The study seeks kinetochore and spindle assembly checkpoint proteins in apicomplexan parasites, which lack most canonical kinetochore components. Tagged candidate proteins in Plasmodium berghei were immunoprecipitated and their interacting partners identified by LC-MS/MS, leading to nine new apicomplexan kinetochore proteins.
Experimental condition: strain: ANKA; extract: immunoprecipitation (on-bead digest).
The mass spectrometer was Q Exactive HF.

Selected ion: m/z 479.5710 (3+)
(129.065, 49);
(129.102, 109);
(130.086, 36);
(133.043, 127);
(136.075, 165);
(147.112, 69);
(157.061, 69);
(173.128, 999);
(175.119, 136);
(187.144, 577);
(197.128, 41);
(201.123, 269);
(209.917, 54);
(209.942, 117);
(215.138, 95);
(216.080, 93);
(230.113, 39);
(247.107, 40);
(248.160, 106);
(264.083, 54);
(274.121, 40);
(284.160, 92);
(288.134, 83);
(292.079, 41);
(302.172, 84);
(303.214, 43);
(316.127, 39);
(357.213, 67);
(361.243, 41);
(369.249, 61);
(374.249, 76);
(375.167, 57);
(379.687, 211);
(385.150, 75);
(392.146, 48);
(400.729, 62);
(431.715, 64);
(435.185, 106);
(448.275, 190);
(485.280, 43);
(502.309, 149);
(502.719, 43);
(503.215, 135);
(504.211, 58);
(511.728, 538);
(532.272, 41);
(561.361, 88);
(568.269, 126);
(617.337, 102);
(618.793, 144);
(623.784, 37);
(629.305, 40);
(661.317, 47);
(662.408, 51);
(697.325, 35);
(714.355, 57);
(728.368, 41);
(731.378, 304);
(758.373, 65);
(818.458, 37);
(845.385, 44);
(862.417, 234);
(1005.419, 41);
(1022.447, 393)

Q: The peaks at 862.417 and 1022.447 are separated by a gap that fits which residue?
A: The separation is 160.030, consistent with cysteine (C) with carbamidomethylation at residue mass 160.031.

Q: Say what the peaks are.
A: 175.119: y(1) +R, 303.214: y(2) +K, 374.249: y(3) +A, 502.309: y(4) +Q, 617.337: y(5) +D, 731.378: y(6) +N, 862.417: y(7) +M, 431.715: y(7)++, 1022.447: y(8) +C[Carbamidomethyl], 511.728: y(8)++, 568.269: y(9)++ +I, 618.793: y(10)++ +T, 201.123: b(2) +SL, 302.172: b(3) +T, 485.280: y(4)-NH3, 714.355: y(6)-NH3, 845.385: y(7)-NH3, 1005.419: y(8)-NH3, 502.719: y(8)-H2O++, 503.215: y(8)-NH3++, 284.160: b(3)-H2O, 173.128: a(2), 187.144: internal LT-CO, 197.128: internal LT-H2O, 215.138: internal LT, 264.083: internal C[Carbamidomethyl]M-CO, 274.121: internal IC[Carbamidomethyl], 292.079: internal C[Carbamidomethyl]M, 375.167: internal TIC[Carbamidomethyl], 133.043: imm. C(cam)

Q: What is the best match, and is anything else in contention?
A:
- SLTIC[Carbamidomethyl]MNDQAKR	0.99

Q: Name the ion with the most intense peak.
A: Assignment for m/z 173.128: a(2), i.e. the first 2 residues (SL), charge 1+, minus CO.

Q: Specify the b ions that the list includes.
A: b2 and b3.

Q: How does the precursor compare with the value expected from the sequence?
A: We calculate m/z 479.5710, so the error is 0.0 ppm.